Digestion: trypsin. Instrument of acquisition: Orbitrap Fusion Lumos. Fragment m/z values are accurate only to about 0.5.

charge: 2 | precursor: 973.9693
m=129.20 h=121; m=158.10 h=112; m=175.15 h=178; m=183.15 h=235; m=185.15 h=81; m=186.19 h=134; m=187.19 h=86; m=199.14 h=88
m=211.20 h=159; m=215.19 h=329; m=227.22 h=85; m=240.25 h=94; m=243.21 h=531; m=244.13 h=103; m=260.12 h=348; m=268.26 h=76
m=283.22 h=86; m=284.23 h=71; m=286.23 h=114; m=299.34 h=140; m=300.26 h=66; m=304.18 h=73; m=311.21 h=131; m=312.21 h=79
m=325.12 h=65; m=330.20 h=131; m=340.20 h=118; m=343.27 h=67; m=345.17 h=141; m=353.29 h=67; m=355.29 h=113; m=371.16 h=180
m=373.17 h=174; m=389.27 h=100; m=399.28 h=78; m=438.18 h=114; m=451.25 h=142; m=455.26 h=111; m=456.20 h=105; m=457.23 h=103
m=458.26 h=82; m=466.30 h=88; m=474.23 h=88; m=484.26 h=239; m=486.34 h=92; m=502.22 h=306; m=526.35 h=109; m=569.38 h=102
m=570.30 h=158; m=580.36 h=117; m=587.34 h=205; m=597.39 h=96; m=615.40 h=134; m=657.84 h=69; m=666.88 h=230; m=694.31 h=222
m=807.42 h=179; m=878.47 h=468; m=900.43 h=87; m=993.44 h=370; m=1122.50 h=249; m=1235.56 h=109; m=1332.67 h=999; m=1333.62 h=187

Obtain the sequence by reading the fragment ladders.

At charge 2+, a precursor m/z of 973.9693 gives a neutral mass of 1945.924 Da.

The y series is read from the C-terminus and starts from water plus a proton (19.018):
y1 175.15: +156.13 = R
y2 304.18: +129.03 = E
y3 451.25: +147.07 = F
y4 580.36: +129.11 = E
y5 694.31: +113.95 = N
y6 807.42: +113.11 = L/I
y7 878.47: +71.05 = A
y8 993.44: +114.97 = D
y9 1122.50: +129.06 = E
y11 1332.67: +210.17 = maybe L/I + P; order not shown
From the end of the y ladder to the whole peptide (MH+): 614.26 = an unread stretch

Reading from the N-terminal end, the b series starts at a proton (1.007):
b2 243.21: +242.20 = maybe E + L/I, or K/Q + N; order not shown
b3 330.20: +86.99 = S
b5 502.22: +172.02 = maybe A + T, or D + G; order not shown
b6 615.40: +113.18 = L/I

These singly charged ions give only part of the sequence: (242.20 Da)S(172.02 Da)L(210.17 Da)EDALNEFER. L stands for leucine or isoleucine, which have the same mass.

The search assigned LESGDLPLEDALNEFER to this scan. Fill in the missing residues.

242.20 = LE (calculated 242.127)
172.02 = GD (calculated 172.048)
210.17 = PL (calculated 210.137)
Peptide mass: 1945.927 Da (calculated).

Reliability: 0.99
Assigned peaks: 158.10 -> y1-NH3 | 175.15 -> y1 | 215.19 -> a2 | 243.21 -> b2 | 286.23 -> y2-H2O | 304.18 -> y2 | 330.20 -> b3 | 451.25 -> y3 | 474.23 -> a5 | 484.26 -> b5-H2O | 502.22 -> b5 | 580.36 -> y4 | 587.34 -> a6 | 597.39 -> b6-H2O | 615.40 -> b6 | 657.84 -> y11-H2O 2+ | 666.88 -> y11 2+ | 694.31 -> y5 | 807.42 -> y6 | 878.47 -> y7 | 993.44 -> y8 | 1122.50 -> y9 | 1235.56 -> y10 or b12-H2O | 1332.67 -> y11 | 1333.62 -> y11 isotope